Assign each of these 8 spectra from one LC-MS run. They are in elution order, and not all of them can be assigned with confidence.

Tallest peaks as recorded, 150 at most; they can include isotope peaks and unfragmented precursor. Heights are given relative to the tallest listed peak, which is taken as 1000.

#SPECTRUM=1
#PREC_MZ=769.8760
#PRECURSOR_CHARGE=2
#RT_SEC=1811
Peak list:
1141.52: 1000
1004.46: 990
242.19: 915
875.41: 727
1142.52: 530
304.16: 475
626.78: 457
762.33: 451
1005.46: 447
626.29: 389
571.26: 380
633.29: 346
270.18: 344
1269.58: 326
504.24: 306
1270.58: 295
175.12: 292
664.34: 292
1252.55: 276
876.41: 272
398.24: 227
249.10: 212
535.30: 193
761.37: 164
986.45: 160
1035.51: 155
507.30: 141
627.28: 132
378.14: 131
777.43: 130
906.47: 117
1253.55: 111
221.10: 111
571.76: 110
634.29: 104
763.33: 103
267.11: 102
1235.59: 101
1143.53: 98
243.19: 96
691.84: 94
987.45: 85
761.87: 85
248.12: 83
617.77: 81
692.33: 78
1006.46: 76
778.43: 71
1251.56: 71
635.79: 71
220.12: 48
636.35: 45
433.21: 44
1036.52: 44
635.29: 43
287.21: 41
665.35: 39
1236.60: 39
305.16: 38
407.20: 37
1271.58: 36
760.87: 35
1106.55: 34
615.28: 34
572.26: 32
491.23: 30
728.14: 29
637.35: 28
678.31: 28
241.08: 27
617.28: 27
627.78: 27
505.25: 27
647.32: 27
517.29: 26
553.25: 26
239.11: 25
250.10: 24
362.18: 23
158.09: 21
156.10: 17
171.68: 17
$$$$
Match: K[Formyl]IQHELEEAEER (confidence 0.70); else [Formyl]-KIQHELEEAEER (confidence 0.10); else [Formyl]-KLQHELEEAEER (confidence 0.10)
Fragment assignments (first sequence):
ion	m/z
y9	1141.52
y8	1004.46
a2	242.19
y7	875.41
y9 13C	1142.52
y2	304.16
y10-NH3++	626.78
y6	762.33
y8 13C	1005.46
y10-H2O++	626.29
y9++	571.26
y5	633.29
b2	270.18
y10	1269.58
y4	504.24
y10 13C	1270.58
y1	175.12
b5	664.34
y10-NH3	1252.55
y7 13C	876.41
b3	398.24
internal-HE-H2O	249.10
b4	535.30
precursor-NH3++	761.37
y8-H2O	986.45
b8	1035.51
a4	507.30
y10-NH3++ 13C	627.28
b6	777.43
b7	906.47
y10-NH3 13C	1253.55
y9++ 13C	571.76
y5 13C	634.29
y6 13C	763.33
internal-HE	267.11
b10	1235.59
y9 13C2	1143.53
a2 13C	243.19
y11++	691.84
y8-H2O 13C	987.45
precursor-NH3++ 13C	761.87
y11++ 13C	692.33
y8 13C2	1006.46
b6 13C	778.43
y10-H2O	1251.56
a5	636.35
y3	433.21
b8 13C	1036.52
y5 13C2	635.29
b5 13C	665.35
b10 13C	1236.60
y2 13C	305.16
y10 13C2	1271.58
precursor-H2O++	760.87
b9	1106.55
y5-H2O	615.28
y9++ 13C2	572.26
a5 13C	637.35
y10-NH3++ 13C2	627.78
y4 13C	505.25
b5-NH3	647.32
b4-H2O	517.29
internal-HE-CO	239.11
internal-HE-H2O 13C	250.10
y1-NH3	158.09

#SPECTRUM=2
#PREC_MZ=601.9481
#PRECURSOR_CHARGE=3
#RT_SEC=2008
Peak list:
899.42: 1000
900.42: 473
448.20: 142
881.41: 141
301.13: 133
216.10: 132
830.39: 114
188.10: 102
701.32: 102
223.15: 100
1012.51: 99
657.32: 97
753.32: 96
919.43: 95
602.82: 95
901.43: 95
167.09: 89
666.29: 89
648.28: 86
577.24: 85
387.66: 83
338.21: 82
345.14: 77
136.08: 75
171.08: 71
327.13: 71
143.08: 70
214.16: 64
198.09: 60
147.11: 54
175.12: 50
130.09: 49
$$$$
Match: NTEFYHIPTH[Carbamidomethyl]SDASK (confidence 0.30)
Fragment assignments:
ion	m/z
y8	899.42
y8 13C	900.42
internal-FYH	448.20
y8-H2O	881.41
internal-YH	301.13
b2	216.10
a2	188.10
y6	701.32
y9	1012.51
y8 13C2	901.43
internal-PTH[Carbamidomethyl]SDA	666.29
internal-EFYH	577.24
b6-H2O++	387.66
b3	345.14
immonium Y	136.08
b3-H2O	327.13
b2-H2O	198.09
y1	147.11
y1-NH3	130.09

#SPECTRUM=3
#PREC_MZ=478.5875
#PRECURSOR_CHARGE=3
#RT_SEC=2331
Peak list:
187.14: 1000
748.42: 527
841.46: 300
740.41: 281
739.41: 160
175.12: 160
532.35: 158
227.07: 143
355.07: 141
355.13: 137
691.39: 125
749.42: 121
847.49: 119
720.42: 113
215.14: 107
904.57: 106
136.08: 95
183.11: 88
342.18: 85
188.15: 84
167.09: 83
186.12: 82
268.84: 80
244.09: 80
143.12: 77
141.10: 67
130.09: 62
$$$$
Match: TLEDQVSELK[Carbamidomethyl]SK (confidence 0.35)
Fragment assignments:
ion	m/z
a2	187.14
y6	748.42
y4	532.35
y6 13C	749.42
y7	847.49
b2	215.14
a2 13C	188.15
internal-DQ	244.09
y1-NH3	130.09

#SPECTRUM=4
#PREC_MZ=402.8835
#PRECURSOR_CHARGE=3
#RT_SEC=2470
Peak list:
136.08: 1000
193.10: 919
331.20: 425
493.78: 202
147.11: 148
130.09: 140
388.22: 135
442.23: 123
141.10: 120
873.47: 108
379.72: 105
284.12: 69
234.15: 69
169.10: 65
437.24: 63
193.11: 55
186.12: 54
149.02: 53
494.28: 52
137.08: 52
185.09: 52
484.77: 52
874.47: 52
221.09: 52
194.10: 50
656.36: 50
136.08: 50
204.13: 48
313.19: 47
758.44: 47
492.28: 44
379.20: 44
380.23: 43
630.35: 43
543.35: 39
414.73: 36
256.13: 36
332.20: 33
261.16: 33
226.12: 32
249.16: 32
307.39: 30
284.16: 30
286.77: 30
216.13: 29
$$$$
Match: GYLDKLE[Carbamidomethyl]PSK (confidence 0.30); else GYLDK[Carbamidomethyl]LEPSK (confidence 0.25)
These differ only in where the modification sits.
Fragment assignments (first sequence):
ion	m/z
immonium Y	136.08
a2	193.10
y3	331.20
y8++	493.78
y1	147.11
y1-NH3	130.09
y7	873.47
y6++	379.72
internal-E[Carbamidomethyl]P	284.12
y2	234.15
y7++	437.24
y8++ 13C	494.28
immonium Y 13C	137.08
internal-PS	185.09
y8-H2O++	484.77
y7 13C	874.47
b2	221.09
a2 13C	194.10
y3-H2O	313.19
y6	758.44
y6++ 13C	380.23
y5	630.35
internal-E[Carbamidomethyl]P-CO	256.13
y3 13C	332.20
y2-H2O	216.13

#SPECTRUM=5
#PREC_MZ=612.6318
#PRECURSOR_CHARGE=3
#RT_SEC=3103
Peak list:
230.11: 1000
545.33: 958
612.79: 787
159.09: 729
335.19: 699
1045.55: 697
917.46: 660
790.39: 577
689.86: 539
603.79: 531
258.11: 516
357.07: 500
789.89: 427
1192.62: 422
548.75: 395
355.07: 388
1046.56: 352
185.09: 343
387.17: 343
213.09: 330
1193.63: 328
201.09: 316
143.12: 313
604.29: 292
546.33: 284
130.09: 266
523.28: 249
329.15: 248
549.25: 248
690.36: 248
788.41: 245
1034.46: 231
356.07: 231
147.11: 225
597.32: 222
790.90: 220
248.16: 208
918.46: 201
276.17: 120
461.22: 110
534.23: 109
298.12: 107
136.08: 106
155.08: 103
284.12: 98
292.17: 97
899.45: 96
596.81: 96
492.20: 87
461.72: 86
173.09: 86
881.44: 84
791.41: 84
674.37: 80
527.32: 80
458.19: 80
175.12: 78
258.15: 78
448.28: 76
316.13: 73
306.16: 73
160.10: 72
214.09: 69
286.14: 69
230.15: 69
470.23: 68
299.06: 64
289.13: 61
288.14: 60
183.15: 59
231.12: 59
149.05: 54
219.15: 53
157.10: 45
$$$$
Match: [Carbamidomethyl]-AEAEWFKENEPLSTK (confidence 0.60); else AE[Carbamidomethyl]AEWFKENEPLSTK (confidence 0.10)
These differ only in where the modification sits.
Fragment assignments (first sequence):
ion	m/z
a2	230.11
y5	545.33
y3	335.19
y9	1045.55
y8	917.46
y13++ 13C	790.39
y11++	689.86
b2	258.11
y13++	789.89
y10	1192.62
y9 13C	1046.56
internal-AEW	387.17
y10 13C	1193.63
internal-EA	201.09
y5 13C	546.33
y1-NH3	130.09
y9++	523.28
b3	329.15
y11++ 13C	690.36
y7	788.41
y1	147.11
y13++ 13C2	790.90
y2	248.16
y8 13C	918.46
internal-FK	276.17
internal-AEWF	534.23
internal-EW-H2O	298.12
y8-H2O	899.45
y10++	596.81
internal-EA-CO	173.09
y13++ 13C3	791.41
y6	674.37
y5-H2O	527.32
b4	458.19
internal-KE	258.15
y4	448.28
internal-EW	316.13
y2-H2O	230.15
internal-EW-CO	288.14
a2 13C	231.12

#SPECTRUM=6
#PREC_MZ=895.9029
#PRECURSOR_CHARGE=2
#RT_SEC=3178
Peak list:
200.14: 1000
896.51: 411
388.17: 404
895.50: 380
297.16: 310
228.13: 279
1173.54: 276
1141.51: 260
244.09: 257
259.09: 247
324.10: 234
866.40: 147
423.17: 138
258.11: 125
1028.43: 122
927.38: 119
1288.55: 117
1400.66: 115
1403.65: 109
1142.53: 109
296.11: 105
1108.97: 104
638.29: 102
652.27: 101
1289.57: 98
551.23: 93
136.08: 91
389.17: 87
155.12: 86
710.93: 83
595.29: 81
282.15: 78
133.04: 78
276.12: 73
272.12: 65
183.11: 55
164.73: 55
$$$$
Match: NIC[Carbamidomethyl]YVITHGDAK[Formyl]DQE (confidence 0.90)
Cleavages seen: 9 of 14
Fragment assignments:
ion	m/z
a2	200.14
b3	388.17
b2	228.13
b10	1173.54
y10	1141.51
internal-DQ	244.09
y2-NH3	259.09
internal-C[Carbamidomethyl]Y	324.10
internal-C[Carbamidomethyl]YV	423.17
y2-H2O	258.11
y9	1028.43
y8	927.38
b12	1400.66
y12	1403.65
internal-C[Carbamidomethyl]Y-CO	296.11
b4	551.23
immonium Y	136.08
b3 13C	389.17
immonium C(cam)	133.04
y2	276.12
internal-K[Formyl]D	272.12

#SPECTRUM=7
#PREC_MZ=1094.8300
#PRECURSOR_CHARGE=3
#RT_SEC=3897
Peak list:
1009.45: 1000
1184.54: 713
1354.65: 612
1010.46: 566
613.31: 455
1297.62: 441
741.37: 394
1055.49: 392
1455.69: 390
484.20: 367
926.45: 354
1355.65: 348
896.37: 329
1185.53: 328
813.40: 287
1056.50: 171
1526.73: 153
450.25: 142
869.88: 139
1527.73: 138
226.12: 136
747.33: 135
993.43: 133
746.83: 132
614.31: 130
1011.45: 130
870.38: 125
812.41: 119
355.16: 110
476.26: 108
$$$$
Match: C[Carbamidomethyl]NTTPH[Carbamidomethyl]QIPQEEYTATGLEENAQYQFR (confidence 0.45); else [Carbamidomethyl]-C[Carbamidomethyl]NTTPHQIPQEEYTATGLEENAQYQFR (confidence 0.15)
These differ only in where the modification sits.
Fragment assignments (first sequence):
ion	m/z
b8	1009.45
y9	1184.54
y11	1354.65
b8 13C	1010.46
y4	613.31
y10	1297.62
y5	741.37
y8	1055.49
y12	1455.69
internal-PQEE	484.20
y7	926.45
y11 13C	1355.65
b7	896.37
y9 13C	1185.53
y8 13C	1056.50
y13	1526.73
y3	450.25
b14-H2O++	869.88
y13 13C	1527.73
internal-PQ	226.12
b12++ 13C	747.33
b17++	993.43
b12++	746.83
y4 13C	614.31
b8 13C2	1011.45
b14-H2O++ 13C	870.38
y6	812.41
internal-PQE	355.16

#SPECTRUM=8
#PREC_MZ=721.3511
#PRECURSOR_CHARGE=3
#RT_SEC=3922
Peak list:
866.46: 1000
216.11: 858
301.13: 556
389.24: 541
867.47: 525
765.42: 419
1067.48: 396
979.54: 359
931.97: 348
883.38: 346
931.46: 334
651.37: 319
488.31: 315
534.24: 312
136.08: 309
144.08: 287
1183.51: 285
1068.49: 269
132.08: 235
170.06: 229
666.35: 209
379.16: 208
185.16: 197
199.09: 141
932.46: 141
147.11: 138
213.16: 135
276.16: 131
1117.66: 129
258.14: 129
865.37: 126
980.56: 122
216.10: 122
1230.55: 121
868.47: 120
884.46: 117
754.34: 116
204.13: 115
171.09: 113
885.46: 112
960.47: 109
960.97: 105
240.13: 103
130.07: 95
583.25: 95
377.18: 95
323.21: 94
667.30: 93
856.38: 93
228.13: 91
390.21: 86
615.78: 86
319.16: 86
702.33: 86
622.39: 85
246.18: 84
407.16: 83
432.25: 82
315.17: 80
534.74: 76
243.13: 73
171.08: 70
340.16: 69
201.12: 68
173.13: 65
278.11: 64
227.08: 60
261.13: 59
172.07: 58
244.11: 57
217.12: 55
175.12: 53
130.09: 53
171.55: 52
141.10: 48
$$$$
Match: [Carbamidomethyl]-WGPPKDDGGSEITNYVLEK (confidence 0.85)
Cleavages seen: 10 of 18
Fragment assignments:
ion	m/z
y7	866.46
a1	216.11
b2	301.13
y3	389.24
y7 13C	867.47
y6	765.42
y8	979.54
y17++ 13C	931.97
y17++	931.46
y5	651.37
y4	488.31
immonium Y	136.08
b11	1183.51
internal-TNY	379.16
internal-VL-CO	185.16
y17++ 13C2	932.46
y1	147.11
internal-VL	213.16
y2	276.16
y2-H2O	258.14
internal-TN	216.10
y7 13C2	868.47
y2-NH3++	130.07
b11-H2O++	583.25
internal-NYV	377.18
internal-PPK	323.21
internal-EI	243.13
internal-NY	278.11
b1	244.11
a1 13C	217.12
y1-NH3	130.09

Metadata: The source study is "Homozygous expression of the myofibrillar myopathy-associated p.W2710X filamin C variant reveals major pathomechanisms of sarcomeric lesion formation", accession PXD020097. Sample origin: Mus musculus. Laser microdissection of type I and II soleus fiber sarcoplasm; formic acid lysis, reduction/alkylation, tryptic digestion; ~200 ng peptides on UltiMate 3000 nano LC coupled to Q Exactive, label-free DDA; Mascot search, spectral counting. Sample conditions: material: soleus muscle fiber sarcoplasm, laser-microdissected; extract: tryptic digest. The sample was digested using trypsin. Recorded on Q Exactive.